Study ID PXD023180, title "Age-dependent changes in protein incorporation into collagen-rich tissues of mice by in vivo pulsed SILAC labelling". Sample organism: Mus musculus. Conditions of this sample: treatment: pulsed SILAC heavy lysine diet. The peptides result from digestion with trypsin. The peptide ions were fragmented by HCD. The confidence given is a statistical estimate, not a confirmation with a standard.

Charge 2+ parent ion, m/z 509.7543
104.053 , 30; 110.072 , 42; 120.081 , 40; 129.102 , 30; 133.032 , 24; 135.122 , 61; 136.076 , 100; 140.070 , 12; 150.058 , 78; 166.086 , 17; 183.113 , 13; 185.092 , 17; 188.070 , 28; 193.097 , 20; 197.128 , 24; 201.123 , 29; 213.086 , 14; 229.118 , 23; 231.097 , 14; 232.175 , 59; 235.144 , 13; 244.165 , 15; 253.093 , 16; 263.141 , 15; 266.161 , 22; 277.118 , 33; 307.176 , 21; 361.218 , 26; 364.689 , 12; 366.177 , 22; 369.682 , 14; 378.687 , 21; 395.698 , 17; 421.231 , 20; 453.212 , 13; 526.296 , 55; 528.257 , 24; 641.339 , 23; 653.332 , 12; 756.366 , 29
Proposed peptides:
- LDHKFDLM (secure)
Monoisotopic mass: 1017.4954 Da | Observed mass: 1017.494 Da | Termini: one end was not made by the enzyme | Order taken from the database: K4-F5
Assignments: 150.058 = y1 | 110.072 = imm(H) | 120.081 = imm(F) | 104.053 = imm(M) | 201.123 = a2 | 756.366 = b6 | 528.257 = internal-DHKF | 641.339 = b5 | 229.118 = b2 | 366.177 = b3 | 378.687 = b6^2 | 395.698 = y6^2 | 263.141 = y2 | 369.682 = b6-18^2 | 453.212 = y7^2 | 653.332 = y5